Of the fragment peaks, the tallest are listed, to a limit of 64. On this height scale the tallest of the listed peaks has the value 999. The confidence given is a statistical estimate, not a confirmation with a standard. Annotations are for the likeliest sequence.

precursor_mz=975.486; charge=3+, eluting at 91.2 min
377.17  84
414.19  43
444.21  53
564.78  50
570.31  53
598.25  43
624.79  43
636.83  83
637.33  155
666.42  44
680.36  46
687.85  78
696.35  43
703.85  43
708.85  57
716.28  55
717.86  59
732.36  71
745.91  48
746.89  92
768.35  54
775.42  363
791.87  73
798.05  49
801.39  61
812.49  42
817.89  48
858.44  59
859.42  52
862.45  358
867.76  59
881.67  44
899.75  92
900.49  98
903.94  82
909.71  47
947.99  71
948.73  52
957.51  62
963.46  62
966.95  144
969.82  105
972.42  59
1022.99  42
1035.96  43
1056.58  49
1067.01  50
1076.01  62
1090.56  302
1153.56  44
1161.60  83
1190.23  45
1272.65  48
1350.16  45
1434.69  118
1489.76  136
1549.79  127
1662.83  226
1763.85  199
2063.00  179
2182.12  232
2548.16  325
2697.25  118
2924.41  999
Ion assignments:
- y7, 775.42
- y8, 862.45
- y10, 1090.56
- y11, 1161.60
- y14, 1434.69
- y14(2+), 717.86
- b8, 900.49
- b9, 957.51
- b10, 1056.58
- b12, 1272.65
- b12(2+), 636.83
- b16, 1662.83
- b17, 1763.85
- b20, 2063.00
- y14-H2O(2+), 708.85
- y16-H2O(2+), 817.89
- b11-H2O(2+), 570.31
- b19-NH3(2+), 966.95
- b20-H2O(2+), 1022.99
- b21-NH3(2+), 1067.01
- precursor-NH3(3+), 969.82
ID: LKGILEDMGVTDAFGDTADLSGLTEEVK, fairly high, 90%
Chemical formula: C126H206N30O47S
Intensity explained: 40%
Bond coverage: 10 of 27
Precursor neutral mass: 2923.436 Da

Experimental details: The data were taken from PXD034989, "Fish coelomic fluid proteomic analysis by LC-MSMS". Enzyme: trypsin. Spectra were acquired on timsTOF Pro.